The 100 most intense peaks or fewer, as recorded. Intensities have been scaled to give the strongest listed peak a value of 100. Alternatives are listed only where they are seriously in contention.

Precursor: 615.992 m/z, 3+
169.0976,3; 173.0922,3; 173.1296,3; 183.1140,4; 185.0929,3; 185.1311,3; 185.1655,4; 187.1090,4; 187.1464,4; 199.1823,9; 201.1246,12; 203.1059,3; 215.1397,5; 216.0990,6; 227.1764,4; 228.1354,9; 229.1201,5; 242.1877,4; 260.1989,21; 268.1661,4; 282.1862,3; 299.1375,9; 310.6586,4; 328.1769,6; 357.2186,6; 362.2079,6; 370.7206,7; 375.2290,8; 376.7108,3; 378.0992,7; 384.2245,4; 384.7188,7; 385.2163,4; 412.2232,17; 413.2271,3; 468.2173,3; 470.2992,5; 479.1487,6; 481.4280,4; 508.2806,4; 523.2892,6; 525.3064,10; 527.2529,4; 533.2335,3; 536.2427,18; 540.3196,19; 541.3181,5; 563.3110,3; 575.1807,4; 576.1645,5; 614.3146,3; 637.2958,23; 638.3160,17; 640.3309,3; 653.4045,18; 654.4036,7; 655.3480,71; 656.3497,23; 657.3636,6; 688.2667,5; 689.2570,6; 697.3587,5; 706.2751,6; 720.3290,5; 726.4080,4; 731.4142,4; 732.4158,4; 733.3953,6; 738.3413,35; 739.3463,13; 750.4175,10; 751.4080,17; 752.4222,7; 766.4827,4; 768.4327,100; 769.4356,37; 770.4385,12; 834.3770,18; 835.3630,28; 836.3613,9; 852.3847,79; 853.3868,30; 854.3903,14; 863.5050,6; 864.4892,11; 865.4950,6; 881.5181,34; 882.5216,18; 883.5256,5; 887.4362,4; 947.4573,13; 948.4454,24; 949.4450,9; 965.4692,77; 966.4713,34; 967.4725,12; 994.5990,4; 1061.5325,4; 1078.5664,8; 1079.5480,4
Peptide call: DLKPSNLLLNTTC[Carboxymethyl]DLK
Conf.: fair, 65%
Competing matches: DLKPSNLLINTTC[Carboxymethyl]DLK [speculative, 30%]
Precursor neutral mass: 1844.954 Da
Matched peaks, assuming the first:
ion	m/z
int(PS)	185.09
int(LL-28)	199.18
a2	201.12
int(TT)	203.11
int(NT)	216.10
int(LL)	227.18
int(NL)	228.14
b2	229.12
y2-18	242.19
y2	260.20
int(PSN)	299.14
b6^2+	328.18
b3	357.22
y3	375.23
int(TC[Carboxymethyl]D)	378.10
b7^2+	384.72
int(PSNL)	412.22
int(PSNL) 13C	413.23
int(TTC[Carboxymethyl]D)	479.15
b5-18	523.29
int(PSNLL)	525.31
y4	536.24
y5	637.30
b6-17	638.32
b6	655.35
b6 13C	656.35
y6-18	720.33
y6	738.34
y6 13C	739.35
b7-18	750.42
b7-17	751.41
b7	768.43
b7 13C	769.44
b7 13C2	770.44
y7-18	834.38
y7-17	835.36
y7-17 13C	836.36
y7	852.38
y7 13C	853.39
y7 13C2	854.39
b8-18	863.51
b8-17	864.49
b8-17 13C	865.50
b8	881.52
b8 13C	882.52
b8 13C2	883.53
y8-18	947.46
y8-17	948.45
y8-17 13C	949.45
y8	965.47
y8 13C	966.47
y8 13C2	967.47
b9	994.60
y9-17	1061.53
y9	1078.57

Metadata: The sample originates from Mus musculus. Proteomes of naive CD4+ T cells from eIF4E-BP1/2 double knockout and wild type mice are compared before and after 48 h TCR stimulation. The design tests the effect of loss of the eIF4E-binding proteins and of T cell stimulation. Digestion: trypsin. Measured on Orbitrap Fusion.